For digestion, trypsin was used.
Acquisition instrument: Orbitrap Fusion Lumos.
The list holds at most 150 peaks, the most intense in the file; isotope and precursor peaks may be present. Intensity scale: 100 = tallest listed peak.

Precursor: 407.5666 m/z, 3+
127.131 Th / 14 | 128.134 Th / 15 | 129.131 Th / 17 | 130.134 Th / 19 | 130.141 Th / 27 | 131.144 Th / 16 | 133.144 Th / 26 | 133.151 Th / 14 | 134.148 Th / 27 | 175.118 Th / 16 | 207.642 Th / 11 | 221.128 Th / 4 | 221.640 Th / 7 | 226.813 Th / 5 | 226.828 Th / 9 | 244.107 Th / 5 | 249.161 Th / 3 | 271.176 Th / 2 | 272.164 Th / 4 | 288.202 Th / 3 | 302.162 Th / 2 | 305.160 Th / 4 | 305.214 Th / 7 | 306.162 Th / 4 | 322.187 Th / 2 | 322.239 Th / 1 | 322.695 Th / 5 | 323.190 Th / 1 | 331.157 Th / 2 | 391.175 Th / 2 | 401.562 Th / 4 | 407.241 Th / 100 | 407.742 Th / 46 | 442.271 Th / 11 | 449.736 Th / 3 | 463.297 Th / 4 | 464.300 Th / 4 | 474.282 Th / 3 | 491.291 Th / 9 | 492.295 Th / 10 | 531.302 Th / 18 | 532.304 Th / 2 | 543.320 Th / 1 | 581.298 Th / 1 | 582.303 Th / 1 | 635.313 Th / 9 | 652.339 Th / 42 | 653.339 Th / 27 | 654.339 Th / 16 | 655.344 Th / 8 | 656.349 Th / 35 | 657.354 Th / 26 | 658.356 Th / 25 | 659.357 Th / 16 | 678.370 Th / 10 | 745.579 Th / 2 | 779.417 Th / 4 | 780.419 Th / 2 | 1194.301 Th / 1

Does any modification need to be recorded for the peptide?
Yes, report a TMTpro tag on the N-terminus.

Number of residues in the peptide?
The peptide has 7 residues.

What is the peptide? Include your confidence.
1) (tmtpro)-HTFGWLR (prob. 99%)

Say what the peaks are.
reporter 127.131 | reporter 128.134 | reporter 129.131 | reporter 130.134 | reporter 130.141 | reporter 131.144 | reporter 133.144 | reporter 133.151 | reporter 134.148 | y1 175.118 | b1^2 221.640 | y2-NH3 271.176 | b2^2 272.164 | y2 288.202 | tag ion 305.214 | int FGW 391.175 | p-H2O^3 401.562 | b1 442.271 | y3 474.282 | y4 531.302 | y4 iso1 532.304 | b2 543.320 | y5 678.370 | y6 779.417 | y6 iso1 780.419

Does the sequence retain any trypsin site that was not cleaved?
None.

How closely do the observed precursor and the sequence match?
Taking 407.5668 as the calculated m/z, the error equals -0.6 ppm.

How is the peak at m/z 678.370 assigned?
m/z 678.370 represents y5, namely the last 5 residues (FGWLR), charge 1+.

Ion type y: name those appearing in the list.
y1, y2, y3, y4, y5 and y6.